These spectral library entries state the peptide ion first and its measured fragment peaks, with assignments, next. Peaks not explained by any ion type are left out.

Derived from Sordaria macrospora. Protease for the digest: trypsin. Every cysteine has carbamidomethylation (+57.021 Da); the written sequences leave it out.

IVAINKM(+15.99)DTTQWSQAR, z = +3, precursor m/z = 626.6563
143.118	36	internal VA-28
157.134	148	internal AI-28
171.113	50	internal VA
175.119	134	y1
185.128	82	internal AI
185.165	999	a2
213.160	519	b2
243.145	143	internal NK
246.156	65	y2
284.196	204	b3
299.172	62	internal AIN
374.214	73	y3
379.194	33	y6-18(2+)
461.248	483	y4
647.327	657	y5
684.320	37	y11(2+)
709.351	35	b12(2+)
741.342	47	y12(2+)
758.355	98	y6-17
775.386	388	y6
801.404	38	y14-64(2+)
833.403	58	y14(2+)
876.429	290	y7
977.487	133	y8
1092.506	278	y9
1239.543	217	y10
1648.781	192	y14-17
Match confidence: 99%

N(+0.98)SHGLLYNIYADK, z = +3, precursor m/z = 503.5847
110.070	39	imm H
129.103	162	y1-18
130.087	108	y1-17
136.076	999	imm Y
147.113	236	y1
200.140	139	internal NI-28
207.113	34	internal YA-28
225.098	23	internal SH
228.134	112	internal NI
235.108	40	internal YA
244.129	52	y2-18
245.114	21	y2-17
249.160	53	internal LY-28
262.140	290	y2
277.155	48	internal LY
278.114	93	internal YN
282.119	19	internal SHG
308.171	35	internal HGL
333.177	392	y3
340.124	29	b3
350.136	74	internal YAD
391.197	53	internal LYN
395.204	31	internal SHGL
397.146	161	b4
482.236	167	a5
492.219	41	b5-18
496.241	716	y4
510.232	494	b5
595.324	77	a6
605.306	84	b6-18
609.325	200	y5
623.315	595	b6
706.344	120	y6-17
723.367	227	y6
758.378	22	a7
768.368	18	b7-18
786.380	208	b7
869.405	91	y7-17
872.427	20	a8
886.424	41	y7
900.422	269	b8
Match confidence: 98%

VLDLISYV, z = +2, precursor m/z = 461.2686
118.087	607	y1
136.076	999	imm Y
183.113	11	internal IS-18
185.165	223	a2
199.180	38	internal LI-28
201.124	89	internal IS
213.160	112	b2
223.107	265	internal SY-28
227.175	32	internal LI
229.118	136	internal LD
251.103	138	internal SY
263.141	24	y2-18
281.149	149	y2
296.197	32	internal LIS-18
314.207	24	internal LIS
328.186	377	b3
342.202	208	internal LDL
350.170	13	y3-18
368.180	10	y3
413.276	77	a4
429.233	47	internal DLIS
441.273	144	b4
455.285	17	internal LDLI
554.354	13	b5
623.376	15	b6-18
Match confidence: 99%